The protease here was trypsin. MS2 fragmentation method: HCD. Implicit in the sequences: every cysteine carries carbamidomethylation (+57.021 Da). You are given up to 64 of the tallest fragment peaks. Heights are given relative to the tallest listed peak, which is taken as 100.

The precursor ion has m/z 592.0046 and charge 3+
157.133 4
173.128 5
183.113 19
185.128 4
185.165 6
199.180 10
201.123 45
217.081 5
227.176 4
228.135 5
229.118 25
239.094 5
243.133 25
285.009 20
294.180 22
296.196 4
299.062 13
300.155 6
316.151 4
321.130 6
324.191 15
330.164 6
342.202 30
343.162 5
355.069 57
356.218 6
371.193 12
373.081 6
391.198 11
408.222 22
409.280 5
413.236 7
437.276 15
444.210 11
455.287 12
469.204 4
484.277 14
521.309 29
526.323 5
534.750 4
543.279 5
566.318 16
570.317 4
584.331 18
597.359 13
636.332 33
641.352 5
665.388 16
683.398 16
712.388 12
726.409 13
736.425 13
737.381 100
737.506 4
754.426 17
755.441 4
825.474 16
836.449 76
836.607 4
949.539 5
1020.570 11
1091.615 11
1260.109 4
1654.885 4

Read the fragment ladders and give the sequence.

Precursor at m/z 592.0046 and 3+, hence neutral mass 1772.992 Da.

y series, read from the C-terminus, beginning at water plus a proton (19.018):
y2 294.180: +275.162 = possibly F + K (order not shown)
y3 408.222: +114.042 = N
y4 521.309: +113.087 = L/I
y5 636.332: +115.023 = D
y6 737.381: +101.049 = T
y7 836.449: +99.068 = V
y8 949.539: +113.090 = L/I
y9 1020.570: +71.031 = A
y10 1091.615: +71.045 = A
Remainder from the last y ion to MH+: 682.38 = residues not identified by this step

The b series is read from the N-terminus and starts from a proton (1.007):
b2 229.118: +228.111 = possibly D + L/I, or E + V, or M + P (order not shown)
b3 342.202: +113.084 = L/I
b4 455.287: +113.085 = L/I
b5 584.331: +129.044 = E
b6 683.398: +99.067 = V
b7 754.426: +71.028 = A
b8 825.474: +71.048 = A

So far the sequence reads [228.111]LLEVAALVTDLN[275.162], with masses in place of the unread parts. Read L as L or I.

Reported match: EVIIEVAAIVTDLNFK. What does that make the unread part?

EV accounts for the 228.111 gap (calc. 228.111).
FK accounts for the 275.162 gap (calc. 275.163).
Whole peptide: calculated 1772.992 Da, measured 1772.992.

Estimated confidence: very high, 99%
Fragment assignments: 737.38 is y6, 836.45 is y7, 201.12 is a2, 636.33 is y5, 342.20 is b3, 521.31 is y4, 229.12 is b2, 243.13 is int(IE), 294.18 is y2, 408.22 is y3, 584.33 is b5, 754.43 is b7, 566.32 is b5-H2O, 665.39 is b6-H2O, 683.40 is b6, 825.47 is b8, 324.19 is b3-H2O, 437.28 is b4-H2O, 736.43 is b7-H2O, 455.29 is b4, 371.19 is int(EVAA), 1091.62 is y10, 1020.57 is y9, 444.21 is int(TDLN), 391.20 is y3-NH3, 199.18 is int(II-CO), 413.24 is int(IEVA), 300.16 is int(EVA), 356.22 is int(IIE), 330.16 is int(TDL), 949.54 is y8, 217.08 is int(TD), 343.16 is int(DLN), 228.14 is int(LN), 157.13 is int(AI-CO), 227.18 is int(II), 316.15 is int(VTD), 185.13 is int(AI)